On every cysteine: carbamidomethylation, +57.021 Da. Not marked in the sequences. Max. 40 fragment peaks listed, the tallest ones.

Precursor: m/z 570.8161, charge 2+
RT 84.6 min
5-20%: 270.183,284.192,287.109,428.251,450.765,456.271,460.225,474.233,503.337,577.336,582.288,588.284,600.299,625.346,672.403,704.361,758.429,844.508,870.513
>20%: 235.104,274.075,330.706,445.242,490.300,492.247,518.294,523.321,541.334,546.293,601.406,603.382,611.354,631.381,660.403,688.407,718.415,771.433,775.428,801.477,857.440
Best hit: AVIKEFLSSF
Reliability: probable, 90%
Elemental formula: C55H85N11O15; Mass error: -4.4 ppm; Bonds covered: 4 of 9; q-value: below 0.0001; Species: Schizosaccharomyces pombe
Fragment ions:
- y2-H2O, 235.104
- b3, 284.192
- int. IKEF, 518.294
- b5-H2O, 523.321
- b5, 541.334
- y5-H2O, 582.288
- y5, 600.299
- a6, 660.403
- b6, 688.407
- b7, 801.477
- y7, 857.440
- b8-H2O, 870.513

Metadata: The specimen is from Schizosaccharomyces pombe 927. Experimental condition: material: mitochondria; extract: anti-cMyc immunoprecipitate. Proteolysis: trypsin. The instrument was timsTOF Pro.